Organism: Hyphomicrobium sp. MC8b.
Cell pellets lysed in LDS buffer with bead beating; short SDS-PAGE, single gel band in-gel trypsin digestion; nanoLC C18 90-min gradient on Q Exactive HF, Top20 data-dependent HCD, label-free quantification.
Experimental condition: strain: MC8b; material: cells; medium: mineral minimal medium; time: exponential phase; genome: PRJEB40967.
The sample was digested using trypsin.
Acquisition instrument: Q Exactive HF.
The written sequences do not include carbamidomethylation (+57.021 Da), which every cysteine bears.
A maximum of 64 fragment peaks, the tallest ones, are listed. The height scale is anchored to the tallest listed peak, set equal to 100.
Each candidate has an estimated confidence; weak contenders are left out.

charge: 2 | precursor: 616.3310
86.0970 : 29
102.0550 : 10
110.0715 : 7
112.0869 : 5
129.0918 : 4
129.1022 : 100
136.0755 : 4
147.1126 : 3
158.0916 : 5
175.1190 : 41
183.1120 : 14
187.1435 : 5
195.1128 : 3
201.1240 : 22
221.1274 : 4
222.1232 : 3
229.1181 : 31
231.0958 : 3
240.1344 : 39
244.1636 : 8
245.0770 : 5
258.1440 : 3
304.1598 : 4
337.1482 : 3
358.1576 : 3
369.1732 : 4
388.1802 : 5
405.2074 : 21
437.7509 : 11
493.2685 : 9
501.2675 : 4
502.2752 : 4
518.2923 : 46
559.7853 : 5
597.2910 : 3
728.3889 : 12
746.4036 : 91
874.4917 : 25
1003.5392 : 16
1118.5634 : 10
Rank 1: LDEKEVLTER - very strong
PTMs: none
Formula: C52H90N14O20
Calculated monoisotopic mass: 1230.6456 Da
Precursor error: +1.5 ppm
Share of listed intensity explained: 74%
Cleavages seen: 8 of 9
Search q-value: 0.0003
Measured neutral mass: 1230.647 Da
Order not fixed by the main ion series: E5-V6
Peak assignments: 86.0970: imm L/I, 102.0550: imm E, 112.0869: imm R-NH3, 158.0916: y1-NH3, 175.1190: y1, 201.1240: a2, 229.1181: b2, 231.0958: internal TE, 240.1344: internal EK-H2O, 245.0770: internal DE, 258.1440: internal EK, 304.1598: y2, 358.1576: b3, 388.1802: y3-NH3, 405.2074: y3, 437.7509: y7^2, 493.2685: y8-H2O^2, 501.2675: y4-NH3, 502.2752: y8^2, 518.2923: y4, 559.7853: y9^2, 597.2910: b5-H2O, 728.3889: y6-H2O, 746.4036: y6, 874.4917: y7, 1003.5392: y8, 1118.5634: y9